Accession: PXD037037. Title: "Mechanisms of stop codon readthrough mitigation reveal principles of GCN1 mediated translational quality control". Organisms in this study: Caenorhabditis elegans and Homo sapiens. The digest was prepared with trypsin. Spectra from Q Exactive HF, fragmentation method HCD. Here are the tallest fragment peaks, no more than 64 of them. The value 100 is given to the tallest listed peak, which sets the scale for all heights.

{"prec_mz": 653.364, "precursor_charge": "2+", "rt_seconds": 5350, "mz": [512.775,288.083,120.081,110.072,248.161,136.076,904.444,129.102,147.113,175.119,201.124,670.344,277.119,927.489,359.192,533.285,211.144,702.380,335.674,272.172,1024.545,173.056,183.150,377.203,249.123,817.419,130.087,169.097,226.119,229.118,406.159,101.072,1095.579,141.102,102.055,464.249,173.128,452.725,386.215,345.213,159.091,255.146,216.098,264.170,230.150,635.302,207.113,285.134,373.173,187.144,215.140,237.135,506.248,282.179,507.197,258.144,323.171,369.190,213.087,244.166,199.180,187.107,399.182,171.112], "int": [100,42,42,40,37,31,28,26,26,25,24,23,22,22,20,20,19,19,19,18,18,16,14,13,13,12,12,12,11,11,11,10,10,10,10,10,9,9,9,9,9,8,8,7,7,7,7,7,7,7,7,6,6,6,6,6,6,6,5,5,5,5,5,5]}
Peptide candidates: {"LPAPPQPSELTR": "fairly confident"}
Mods: none | Molecular formula: C58H96N16O18 | Bond coverage: 5 of 11 | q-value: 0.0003 | Protein: Mediator of RNA polymerase II transcription subunit 7 (let-49, Q95Q17) | Protein positions: 176-187 | Taxon: Caenorhabditis elegans | Measured neutral mass: 1304.713 Da
Annotated peaks:
ion	m/z
immonium Q	101.072
immonium E	102.055
y1	175.119
a2	183.150
b2	211.144
b3-18	264.170
b3	282.179
internal PPQ	323.171
y8^2	464.249
y9^2	512.775
y6	702.380
y8	927.489
y9	1024.545
y10	1095.579